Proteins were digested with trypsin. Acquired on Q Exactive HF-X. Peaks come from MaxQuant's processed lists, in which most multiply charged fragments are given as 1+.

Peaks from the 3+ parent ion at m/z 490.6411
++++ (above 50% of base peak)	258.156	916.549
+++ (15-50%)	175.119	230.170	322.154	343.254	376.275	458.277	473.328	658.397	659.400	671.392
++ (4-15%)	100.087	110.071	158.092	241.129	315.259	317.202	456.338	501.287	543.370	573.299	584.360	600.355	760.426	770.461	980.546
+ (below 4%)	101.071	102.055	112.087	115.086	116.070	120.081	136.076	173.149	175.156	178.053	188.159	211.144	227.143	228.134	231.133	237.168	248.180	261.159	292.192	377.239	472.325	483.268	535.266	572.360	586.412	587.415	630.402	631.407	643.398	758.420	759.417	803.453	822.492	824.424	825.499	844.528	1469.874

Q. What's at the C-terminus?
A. Lysine, symbol K.

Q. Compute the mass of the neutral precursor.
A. 1468.901 Da, where the mass equals 3 times (m/z − 1.00728).

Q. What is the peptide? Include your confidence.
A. (+229.16)-SPSVAVVQPK(+229.16) - 0.99

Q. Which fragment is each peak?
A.
* 230.170 = whole tag
* 473.328 = y2
* 671.392 = b5
* 376.275 = y1
* 600.355 = b4
* 770.461 = b6
* 501.287 = b3
* 584.360 = y3-NH3
* 317.202 = b1
* 572.360 = a4
* 237.168 = y2²⁺
* 101.071 = imm(Q)
* 643.398 = a5